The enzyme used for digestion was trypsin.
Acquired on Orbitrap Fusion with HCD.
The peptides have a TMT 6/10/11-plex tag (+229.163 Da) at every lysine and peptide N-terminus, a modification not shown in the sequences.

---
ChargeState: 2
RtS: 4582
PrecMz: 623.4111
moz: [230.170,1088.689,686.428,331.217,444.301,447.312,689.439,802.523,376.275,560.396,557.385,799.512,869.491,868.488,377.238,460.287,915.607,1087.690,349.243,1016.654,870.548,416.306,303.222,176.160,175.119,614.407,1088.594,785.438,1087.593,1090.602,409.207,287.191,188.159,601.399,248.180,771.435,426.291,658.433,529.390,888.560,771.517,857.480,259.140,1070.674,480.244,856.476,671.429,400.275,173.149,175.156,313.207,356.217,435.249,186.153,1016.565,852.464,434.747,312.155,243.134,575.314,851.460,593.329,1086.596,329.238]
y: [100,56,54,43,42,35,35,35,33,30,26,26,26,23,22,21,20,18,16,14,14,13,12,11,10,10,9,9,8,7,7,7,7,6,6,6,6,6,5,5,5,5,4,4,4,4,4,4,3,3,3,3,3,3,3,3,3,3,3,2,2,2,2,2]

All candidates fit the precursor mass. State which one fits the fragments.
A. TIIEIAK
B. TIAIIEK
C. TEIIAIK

Choice A (TIIEIAK).

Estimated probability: 99%
What each peak is:
230.170	whole tag
243.134	IE internal
303.222	a1
331.217	b1
356.217	IIE internal
376.275	y1
416.306	a2
426.291	b2-H2O
444.301	b2
447.312	y2
529.390	a3
557.385	b3
560.396	y3
614.407	prec-H2O^2+
658.433	a4
671.429	y4-H2O
686.428	b4
689.439	y4
771.517	a5
799.512	b5
802.523	y5
870.548	b6
915.607	y6